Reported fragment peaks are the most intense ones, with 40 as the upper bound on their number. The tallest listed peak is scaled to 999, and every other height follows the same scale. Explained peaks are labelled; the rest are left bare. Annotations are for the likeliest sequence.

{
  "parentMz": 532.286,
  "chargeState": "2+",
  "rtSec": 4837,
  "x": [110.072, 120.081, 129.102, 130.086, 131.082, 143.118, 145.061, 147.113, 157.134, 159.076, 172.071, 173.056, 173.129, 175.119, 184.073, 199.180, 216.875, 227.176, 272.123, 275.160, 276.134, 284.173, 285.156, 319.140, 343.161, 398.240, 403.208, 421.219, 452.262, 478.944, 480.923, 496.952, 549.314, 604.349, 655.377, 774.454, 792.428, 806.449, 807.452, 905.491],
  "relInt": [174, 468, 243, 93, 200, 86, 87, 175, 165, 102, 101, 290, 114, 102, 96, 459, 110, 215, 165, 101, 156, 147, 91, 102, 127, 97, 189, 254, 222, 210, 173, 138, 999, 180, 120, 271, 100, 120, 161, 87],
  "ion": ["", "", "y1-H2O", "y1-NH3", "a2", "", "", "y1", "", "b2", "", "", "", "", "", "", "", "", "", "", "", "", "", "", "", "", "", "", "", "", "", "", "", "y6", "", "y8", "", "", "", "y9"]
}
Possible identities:
1. SAMGIMGGLVK, probability 90%
Modified residues: none; Formula: C45H82N12O13S2; Intensity explained: 18%; Backbone bonds with an ion: 4 of 10; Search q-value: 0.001; Protein match: Iron hydrogenase (A0A0F7SJG7); Residues: 226-236; Taxon: Phaffia rhodozyma; Measured neutral mass: 1062.557 Da
Apparently also in the isolation window: LLGNFQLSGIPPAHK [z=3] - b2 227.176, y2 284.173, b4 398.240, y4 452.262, y5 549.314, y8 806.449

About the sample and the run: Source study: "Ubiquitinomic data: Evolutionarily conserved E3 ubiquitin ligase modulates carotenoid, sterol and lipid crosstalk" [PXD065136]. Sample origin: Phaffia rhodozyma. Experimental condition: strain: CBS 6938; genotype: wild type; material: cells; time: 12 h culture; extract: K-ε-GG ubiquitin remnant peptide enrichment. Peptides were produced with trypsin as the protease. Spectra were acquired by HCD fragmentation; the instrument was Q Exactive HF-X.